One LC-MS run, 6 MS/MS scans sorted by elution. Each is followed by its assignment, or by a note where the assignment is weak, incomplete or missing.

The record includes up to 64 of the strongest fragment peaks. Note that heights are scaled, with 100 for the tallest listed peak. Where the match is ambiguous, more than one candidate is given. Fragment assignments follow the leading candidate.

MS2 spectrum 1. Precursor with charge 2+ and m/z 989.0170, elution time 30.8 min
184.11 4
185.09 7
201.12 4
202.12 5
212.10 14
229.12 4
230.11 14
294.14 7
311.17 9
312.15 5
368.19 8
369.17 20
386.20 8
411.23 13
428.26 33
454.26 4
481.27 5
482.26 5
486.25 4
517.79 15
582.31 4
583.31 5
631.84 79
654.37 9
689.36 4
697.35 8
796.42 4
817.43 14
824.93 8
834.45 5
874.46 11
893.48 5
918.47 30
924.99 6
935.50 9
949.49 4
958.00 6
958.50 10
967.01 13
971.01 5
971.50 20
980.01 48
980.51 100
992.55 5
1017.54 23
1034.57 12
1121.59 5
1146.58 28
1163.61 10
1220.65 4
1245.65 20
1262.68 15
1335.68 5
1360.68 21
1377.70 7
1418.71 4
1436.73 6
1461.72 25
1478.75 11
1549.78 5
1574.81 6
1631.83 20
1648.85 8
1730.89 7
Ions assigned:
201.12  TV internal
202.12  a2
212.10  b2-H2O
229.12  VE internal
230.11  b2
311.17  b3-H2O
312.15  b3-NH3
368.19  b4-H2O
369.17  b4-NH3
386.20  b4
411.23  y4-NH3
428.26  y4
481.27  b5-H2O
482.26  b5-NH3
517.79  y9++
582.31  y10++
583.31  b6-NH3
631.84  y11++
654.37  y6-NH3
689.36  y12++
697.35  b7-H2O
796.42  y14++
817.43  y7-NH3
824.93  y15++
834.45  y7
874.46  y16++
918.47  y8-NH3
924.99  y17++
935.50  y8
980.01  precursor-H2O++
980.51  precursor-NH3++
1017.54  y9-NH3
1034.57  y9
1146.58  y10-NH3
1163.61  y10
1245.65  y11-NH3
1262.68  y11
1360.68  y12-NH3
1377.70  y12
1461.72  y13-NH3
1478.75  y13
1549.78  b14
1574.81  y14-NH3
1631.83  y15-NH3
1648.85  y15
1730.89  y16-NH3
Best hit: QTVGLTDVEVTYSRPGAR[Dimethyl], probability 85%; or anything else, probability 15%
Theoretical neutral mass: 1976.0327 Da
Error: -6.7 ppm
Matched intensity: 86%
Bond coverage: 12 of 17
Residues the ladder does not order: Y12-R14, P15-R18

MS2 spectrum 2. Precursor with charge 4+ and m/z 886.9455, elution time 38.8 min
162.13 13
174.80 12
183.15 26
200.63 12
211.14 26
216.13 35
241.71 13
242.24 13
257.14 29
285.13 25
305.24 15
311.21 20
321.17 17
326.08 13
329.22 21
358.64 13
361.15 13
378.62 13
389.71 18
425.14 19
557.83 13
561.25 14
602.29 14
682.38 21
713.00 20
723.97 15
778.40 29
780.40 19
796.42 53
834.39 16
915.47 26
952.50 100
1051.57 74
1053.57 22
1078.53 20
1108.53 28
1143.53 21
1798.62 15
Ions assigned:
183.15  PI-CO internal
211.14  PI internal
216.13  b2
311.21  b3-H2O
321.17  y3
329.22  b3
425.14  HN[Deamidated]GD internal
682.38  y6
713.00  b18+++
778.40  y7-H2O
796.42  y7
915.47  b8
952.50  y9
1051.57  y10
1078.53  b9
Best hit: SKIQEESLYYETLKHN[Deamidated]GDFPIVGVNTFLSSK, probability 90%
Theoretical neutral mass: 3543.7773 Da
Error: -6.9 ppm
Matched intensity: 57%
Bond coverage: 10 of 30
Residues the ladder does not order: S1-K2, Q4-L8, Y10-D18, F19-I21, G23-V24, T26-L28, S29-K31

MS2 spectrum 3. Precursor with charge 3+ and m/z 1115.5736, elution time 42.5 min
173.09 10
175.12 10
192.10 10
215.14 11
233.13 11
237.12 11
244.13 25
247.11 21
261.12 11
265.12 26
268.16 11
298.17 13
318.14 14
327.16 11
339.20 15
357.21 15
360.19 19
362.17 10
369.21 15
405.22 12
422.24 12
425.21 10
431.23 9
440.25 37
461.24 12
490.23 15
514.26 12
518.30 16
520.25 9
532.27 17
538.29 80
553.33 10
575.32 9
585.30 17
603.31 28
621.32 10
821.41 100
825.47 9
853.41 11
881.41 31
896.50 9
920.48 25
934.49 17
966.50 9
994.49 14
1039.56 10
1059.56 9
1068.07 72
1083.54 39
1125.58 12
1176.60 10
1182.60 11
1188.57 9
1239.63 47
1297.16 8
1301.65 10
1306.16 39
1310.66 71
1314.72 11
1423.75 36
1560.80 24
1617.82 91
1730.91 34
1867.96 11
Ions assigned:
173.09  TA internal
175.12  y1
215.14  TI internal
233.13  PY-CO internal
237.12  a2
244.13  TAA internal
247.11  b2-H2O
261.12  PY internal
265.12  b2
268.16  GPI internal
327.16  y5++
357.21  ITAA internal
360.19  b3-H2O
362.17  PYT internal
405.22  GPIH internal
425.21  y3
431.23  YVPA internal
461.24  b4-H2O
518.30  PIHIG internal
532.27  b5-H2O
538.29  y4
603.31  b6-H2O
621.32  b6
821.41  y7
920.48  y8
934.49  y17++
1039.56  y19++
1059.56  y20-NH3++
1068.07  y20++
1083.54  y9
1125.58  y21++
1182.60  y10
1239.63  y11
1297.16  y24-H2O++
1306.16  y24++
1310.66  y12
1423.75  y13
1560.80  y14
1617.82  y15
1730.91  y16
1867.96  y17
Best hit: YTITAALPYTN[Deamidated]GPIHIGHLAGVYVPADIYSR, probability 90%
Theoretical neutral mass: 3343.7241 Da
Error: -7.5 ppm
Matched intensity: 77%
Bond coverage: 21 of 30
Residues the ladder does not order: Y1-T2, I3-A6, P8-T10, P13-I14, P25-A26, Y29-S30

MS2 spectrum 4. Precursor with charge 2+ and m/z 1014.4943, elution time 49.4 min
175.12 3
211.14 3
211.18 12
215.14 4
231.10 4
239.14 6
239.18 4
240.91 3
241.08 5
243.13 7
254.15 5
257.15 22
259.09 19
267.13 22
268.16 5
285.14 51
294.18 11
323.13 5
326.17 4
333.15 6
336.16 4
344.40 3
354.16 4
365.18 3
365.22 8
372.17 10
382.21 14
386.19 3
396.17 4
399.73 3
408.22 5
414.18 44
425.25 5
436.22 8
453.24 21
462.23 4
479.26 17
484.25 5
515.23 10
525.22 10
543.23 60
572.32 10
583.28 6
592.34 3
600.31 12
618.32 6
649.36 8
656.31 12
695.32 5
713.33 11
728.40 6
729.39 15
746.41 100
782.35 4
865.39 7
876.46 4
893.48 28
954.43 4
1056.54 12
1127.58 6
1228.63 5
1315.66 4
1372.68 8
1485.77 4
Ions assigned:
215.14  EL-CO internal
231.10  EE-CO internal
241.08  EE-H2O internal
243.13  EL internal
257.15  a2
259.09  EE internal
267.13  b2-H2O
268.16  PGL internal
285.14  b2
294.18  y2
333.15  NAF internal
336.16  TAY internal
354.16  EEL-H2O internal
365.22  y3
372.17  EEL internal
382.21  PGLN internal
386.19  a3
396.17  b3-H2O
414.18  b3
453.24  PGLNA internal
462.23  y4-NH3
479.26  y4
515.23  a4
525.22  b4-H2O
543.23  b4
592.34  y5
600.31  PGLNAF internal
649.36  y6
656.31  b5
695.32  b6-H2O
713.33  b6
729.39  y7-NH3
746.41  y7
782.35  b7-H2O
876.46  y8-NH3
893.48  y8
954.43  b9-H2O
1056.54  y9
1127.58  y10
1228.63  y11
1315.66  y12
1372.68  y13
1485.77  y14
Best hit: [Acetyl]-IEEELGSTAYFPGLNAFK, probability 85%; or anything else, probability 15%
Theoretical neutral mass: 2026.9888 Da
Error: -7.3 ppm
Matched intensity: 85%
Bond coverage: 15 of 17
Residues the ladder does not order: I1-E2, F17-K18

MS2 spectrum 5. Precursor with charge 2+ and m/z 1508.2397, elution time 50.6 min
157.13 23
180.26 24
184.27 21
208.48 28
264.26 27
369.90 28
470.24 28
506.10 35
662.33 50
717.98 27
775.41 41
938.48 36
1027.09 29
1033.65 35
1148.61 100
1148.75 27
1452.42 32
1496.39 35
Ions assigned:
662.33  y6
775.41  y7
938.48  y8
1148.61  y10
Best hit: AAVQAAYTTM[Oxidation]WNSQIDVPLYIGSEEIK at M+1, probability 40%; or AAVQAAYTTMW[Oxidation]NSQIDVPLYIGSEEIK at M+1, probability 20%; or anything else, probability 40%
Positional isomers that this scan does not fully resolve.

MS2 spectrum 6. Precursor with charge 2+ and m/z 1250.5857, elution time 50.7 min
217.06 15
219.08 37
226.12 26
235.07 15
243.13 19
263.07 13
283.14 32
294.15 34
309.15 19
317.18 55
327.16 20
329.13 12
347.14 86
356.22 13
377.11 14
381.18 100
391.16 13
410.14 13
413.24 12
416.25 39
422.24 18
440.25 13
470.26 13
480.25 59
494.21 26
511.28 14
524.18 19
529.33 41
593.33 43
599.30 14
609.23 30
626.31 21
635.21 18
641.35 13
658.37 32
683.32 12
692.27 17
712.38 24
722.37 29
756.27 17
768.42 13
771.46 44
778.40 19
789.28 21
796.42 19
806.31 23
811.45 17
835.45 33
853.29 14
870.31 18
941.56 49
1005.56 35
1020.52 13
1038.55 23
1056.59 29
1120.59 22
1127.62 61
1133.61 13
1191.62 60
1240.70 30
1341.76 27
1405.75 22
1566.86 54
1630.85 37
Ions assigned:
217.06  b2-H2O
235.07  b2
294.15  y2
309.15  PQT-H2O internal
317.18  y3-CH4SO
327.16  PQT internal
356.22  ILE internal
381.18  y3
391.16  QFD internal
413.24  GILE internal
416.25  y4-CH4SO
440.25  PQTI internal
480.25  y4
511.28  PQTIA internal
529.33  y5-CH4SO
593.33  y5
626.31  PQTIAD internal
658.37  y6-CH4SO
722.37  y6
756.27  b6
771.46  y7-CH4SO
835.45  y7
853.29  b7-NH3
870.31  b7
941.56  y9-CH4SO
1005.56  y9
1056.59  y10-CH4SO
1120.59  y10
1127.62  y11-CH4SO
1191.62  y11
1240.70  y12-CH4SO
1341.76  y13-CH4SO
1405.75  y13
1566.86  y15-CH4SO
1630.85  y15
Best hit: M[Dioxidation]AQFDMNPQTIADGILELVSM[Oxidation]K, probability 60%; or MAQFDM[Dioxidation]NPQTIADGILELVSM[Oxidation]K, probability 30%; or anything else, probability 10%
Positional isomers that this scan does not fully resolve.

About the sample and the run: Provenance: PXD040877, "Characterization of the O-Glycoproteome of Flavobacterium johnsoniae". Taxon: Flavobacterium johnsoniae UW101. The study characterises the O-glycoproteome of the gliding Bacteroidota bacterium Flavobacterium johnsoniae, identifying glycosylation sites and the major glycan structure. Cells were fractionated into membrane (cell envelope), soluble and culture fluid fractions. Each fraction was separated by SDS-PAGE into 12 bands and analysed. Cells fractionated into membrane, soluble and culture fluid; SDS-PAGE, 12 gel bands excised, in-gel trypsin digestion; label-free LC-MS/MS on Orbitrap Fusion Lumos. Conditions of this sample: strain: UW101; material: soluble fraction; extract: SDS-PAGE gel bands, trypsin digest. Proteins were digested with trypsin. Instrument | Orbitrap Fusion Lumos.